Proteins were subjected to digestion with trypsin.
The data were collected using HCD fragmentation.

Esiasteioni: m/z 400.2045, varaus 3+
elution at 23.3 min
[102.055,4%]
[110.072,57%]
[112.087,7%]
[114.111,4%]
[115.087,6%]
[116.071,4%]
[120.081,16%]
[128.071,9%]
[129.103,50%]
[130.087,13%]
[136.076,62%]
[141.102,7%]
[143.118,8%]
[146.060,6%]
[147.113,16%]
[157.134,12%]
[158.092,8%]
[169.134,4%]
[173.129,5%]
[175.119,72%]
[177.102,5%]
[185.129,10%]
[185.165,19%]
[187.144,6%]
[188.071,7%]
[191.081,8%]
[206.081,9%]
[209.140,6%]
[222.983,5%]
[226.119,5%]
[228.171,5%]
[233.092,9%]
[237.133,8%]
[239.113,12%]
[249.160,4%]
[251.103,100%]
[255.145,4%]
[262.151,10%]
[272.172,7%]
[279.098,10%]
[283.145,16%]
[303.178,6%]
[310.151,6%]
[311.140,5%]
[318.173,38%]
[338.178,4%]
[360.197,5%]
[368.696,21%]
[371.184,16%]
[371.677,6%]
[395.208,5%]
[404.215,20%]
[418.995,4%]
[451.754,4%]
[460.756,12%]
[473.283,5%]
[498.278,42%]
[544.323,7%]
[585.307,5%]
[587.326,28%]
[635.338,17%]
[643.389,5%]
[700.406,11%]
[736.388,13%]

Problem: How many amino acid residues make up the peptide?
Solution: The peptide has 10 residues.

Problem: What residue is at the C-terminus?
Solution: The residue is arginine (R).

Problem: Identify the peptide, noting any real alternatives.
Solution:
1. DYLATHVHSR (99%)

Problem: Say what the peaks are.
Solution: 110.072 -> immonium H, 112.087 -> immonium R-17, 136.076 -> immonium Y, 157.134 -> int. LA-28, 158.092 -> y1-17, 175.119 -> y1, 185.129 -> int. LA, 209.140 -> int. HV-28, 237.133 -> int. HV, 239.113 -> int. TH, 251.103 -> a2, 262.151 -> y2, 279.098 -> b2, 310.151 -> int. ATH, 318.173 -> y5(2+), 368.696 -> y6(2+), 395.208 -> y7-18(2+), 404.215 -> y7(2+), 451.754 -> y8-18(2+), 460.756 -> y8(2+), 498.278 -> y4, 635.338 -> y5, 736.388 -> y6

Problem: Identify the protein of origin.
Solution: Torsin-4A (TOR4A, Q9NXH8), residues 177 to 186.

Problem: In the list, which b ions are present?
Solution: b2.

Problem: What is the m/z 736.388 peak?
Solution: m/z 736.388 corresponds to y6, i.e. the last 6 residues (THVHSR), charge 1+.